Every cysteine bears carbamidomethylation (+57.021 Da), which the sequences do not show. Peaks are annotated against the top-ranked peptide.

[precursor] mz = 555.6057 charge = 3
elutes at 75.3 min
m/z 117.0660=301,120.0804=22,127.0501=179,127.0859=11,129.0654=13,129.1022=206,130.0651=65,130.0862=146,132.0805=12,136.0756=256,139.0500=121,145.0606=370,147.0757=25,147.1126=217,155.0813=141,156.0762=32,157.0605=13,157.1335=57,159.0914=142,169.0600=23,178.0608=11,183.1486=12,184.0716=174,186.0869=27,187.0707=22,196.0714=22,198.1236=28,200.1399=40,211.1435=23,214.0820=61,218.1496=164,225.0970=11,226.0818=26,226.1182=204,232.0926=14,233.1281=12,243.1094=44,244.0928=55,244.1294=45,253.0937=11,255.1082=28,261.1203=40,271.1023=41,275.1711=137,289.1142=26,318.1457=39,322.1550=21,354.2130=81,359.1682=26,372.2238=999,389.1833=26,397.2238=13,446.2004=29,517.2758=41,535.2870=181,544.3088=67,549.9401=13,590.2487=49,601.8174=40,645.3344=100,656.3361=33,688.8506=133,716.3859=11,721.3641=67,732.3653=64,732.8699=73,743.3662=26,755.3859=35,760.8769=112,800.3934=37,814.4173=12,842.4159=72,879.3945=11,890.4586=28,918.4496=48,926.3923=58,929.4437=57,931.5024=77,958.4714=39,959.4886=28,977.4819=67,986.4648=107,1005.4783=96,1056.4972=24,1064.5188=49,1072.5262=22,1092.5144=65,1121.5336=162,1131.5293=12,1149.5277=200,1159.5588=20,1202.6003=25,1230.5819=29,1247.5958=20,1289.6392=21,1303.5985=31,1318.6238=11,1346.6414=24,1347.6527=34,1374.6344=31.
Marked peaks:
147.1126	y1 +K
218.1496	y2 +A
275.1711	y3 +G
372.2238	y4 +P
535.2870	y5 +Y
721.3641	y6 +W
931.5024	y8 +PL
544.3088	y9²⁺ +R
601.8174	y10²⁺ +D
645.3344	y11²⁺ +S
688.8506	y12²⁺ +S
732.3653	y13²⁺ +S
760.8769	y14²⁺ +G
145.0606	b2 +GS
289.1142	b4 +GS
129.1022	y1-H2O
130.0862	y1-NH3
200.1399	y2-H2O
354.2130	y4-H2O
127.0501	b2-H2O
184.0716	b3-H2O
271.1023	b4-H2O
117.0660	a2
261.1203	a4
127.0859	int PG-CO
129.0654	int GA
155.0813	int PG
183.1486	int PL-CO
211.1435	int PL
214.0820	int SGS-H2O
226.1182	int PGA
232.0926	int SGS
318.1457	int YPG
359.1682	int SDR
389.1833	int YPGA
397.2238	int PLW
446.2004	int SSDR
136.0756	immonium Y
159.0914	immonium W
732.8699	y13²⁺ M+1
Sequences that fit:
1. GSGSSSDRPLWYPGAK - confident, 99%
Precursor mass error: -0.1 ppm
Backbone bonds with an ion: 13 of 15
Protein's organism: Glycine max
Order taken from the database: G1-S2, P9-L10

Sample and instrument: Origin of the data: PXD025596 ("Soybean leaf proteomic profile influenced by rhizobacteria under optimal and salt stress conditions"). The sample is from Glycine max. Sample details: material: leaf; setting: growth chamber, vermiculite; time: 28 days after planting. Proteins were proteolysed with trypsin. Source instrument: Q Exactive HF.